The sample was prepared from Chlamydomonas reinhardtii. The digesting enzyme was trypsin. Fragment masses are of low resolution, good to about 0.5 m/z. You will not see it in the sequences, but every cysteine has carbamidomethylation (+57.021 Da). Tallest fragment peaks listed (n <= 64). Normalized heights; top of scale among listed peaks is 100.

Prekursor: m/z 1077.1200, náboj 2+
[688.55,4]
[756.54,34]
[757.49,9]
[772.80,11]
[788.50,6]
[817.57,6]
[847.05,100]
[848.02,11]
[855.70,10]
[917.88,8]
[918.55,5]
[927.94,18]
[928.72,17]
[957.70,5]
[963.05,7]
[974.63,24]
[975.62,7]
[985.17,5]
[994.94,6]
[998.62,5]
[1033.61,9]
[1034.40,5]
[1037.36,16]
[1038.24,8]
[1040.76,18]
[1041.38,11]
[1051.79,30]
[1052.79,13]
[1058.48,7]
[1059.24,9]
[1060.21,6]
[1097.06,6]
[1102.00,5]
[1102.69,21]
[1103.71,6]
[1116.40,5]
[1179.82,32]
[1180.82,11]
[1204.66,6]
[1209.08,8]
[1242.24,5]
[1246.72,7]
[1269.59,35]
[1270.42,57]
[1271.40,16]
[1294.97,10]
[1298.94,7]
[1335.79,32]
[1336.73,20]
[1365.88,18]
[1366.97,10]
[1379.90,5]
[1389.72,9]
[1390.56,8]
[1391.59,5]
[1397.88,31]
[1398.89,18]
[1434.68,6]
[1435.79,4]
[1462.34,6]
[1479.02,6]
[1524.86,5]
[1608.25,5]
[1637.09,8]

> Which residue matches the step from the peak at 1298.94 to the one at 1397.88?
Subtraction gives 98.94, which matches the residue mass of valine (V) (99.07).

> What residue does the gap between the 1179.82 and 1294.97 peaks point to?
Difference 115.15, in line with aspartate (D) (residue mass 115.03).

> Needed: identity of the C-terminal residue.
It is lysine (K).

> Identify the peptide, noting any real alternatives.
KFIQGTIADGAPVVPISAQLK, probability 99%

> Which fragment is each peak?
756.54 -> y7+ | 855.70 -> y8+ | 1051.79 -> y10+ | 1179.82 -> y12+ | 1294.97 -> y13+ | 1365.88 -> y14+ | 1479.02 -> y15+ | 1637.09 -> y17+ | 788.50 -> b7+ | 974.63 -> b9+ | 1102.69 -> b11+ | 1298.94 -> b13+ | 1397.88 -> b14+ | 957.70 -> b9-NH3+ | 1379.90 -> b14-H2O+ | 757.49 -> y7+ isotope | 975.62 -> b9+ isotope | 1052.79 -> y10+ isotope | 1103.71 -> b11+ isotope | 1180.82 -> y12+ isotope | 1366.97 -> y14+ isotope | 1398.89 -> b14+ isotope

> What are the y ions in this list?
y7, y8, y10, y12, y13, y14, y15 and y17.

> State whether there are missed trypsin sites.
After K1; 1 in total.

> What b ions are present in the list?
b7, b9, b11, b13 and b14.

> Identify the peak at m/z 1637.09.
At m/z 1637.09: y17+, corresponding to the last 17 residues (GTIADGAPVVPISAQLK), charge 1+.